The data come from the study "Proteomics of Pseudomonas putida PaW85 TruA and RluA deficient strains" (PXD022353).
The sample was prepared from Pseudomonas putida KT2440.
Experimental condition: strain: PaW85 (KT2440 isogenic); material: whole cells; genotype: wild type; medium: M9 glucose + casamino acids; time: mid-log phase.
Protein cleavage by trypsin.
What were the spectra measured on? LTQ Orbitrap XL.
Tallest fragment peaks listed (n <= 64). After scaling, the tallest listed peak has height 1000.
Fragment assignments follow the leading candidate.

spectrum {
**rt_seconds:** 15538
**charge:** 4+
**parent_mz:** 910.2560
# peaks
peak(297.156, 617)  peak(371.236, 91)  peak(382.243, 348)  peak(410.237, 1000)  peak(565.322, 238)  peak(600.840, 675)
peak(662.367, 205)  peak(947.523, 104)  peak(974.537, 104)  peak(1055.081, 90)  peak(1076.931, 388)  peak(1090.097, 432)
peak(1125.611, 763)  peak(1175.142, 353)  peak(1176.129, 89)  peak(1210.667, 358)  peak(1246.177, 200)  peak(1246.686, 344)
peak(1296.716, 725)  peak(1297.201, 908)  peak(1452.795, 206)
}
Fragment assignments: b4+ at 410.237, y20++ at 1125.611, y24++ at 1296.716, b3+ at 297.156, y19++ at 1090.097, y30+++ at 1076.931, y22++ at 1210.667, y21++ at 1175.142, a4+ at 382.243, y23++ 13C at 1246.686, y14+++ at 565.322, y12+ at 1452.795, y5+ at 662.367, y23++ at 1246.177, y8+ at 974.537, b9+ at 947.523, y3+ at 371.236
Hits:
* APQIPVVQNVTAAVAADLDALKHDLLAQLYQPVR	probable
Formula: C164H269N45O48; Calculated mass: 3636.9992 Da; Error: -1.2 ppm; Cleavages seen: 14 of 33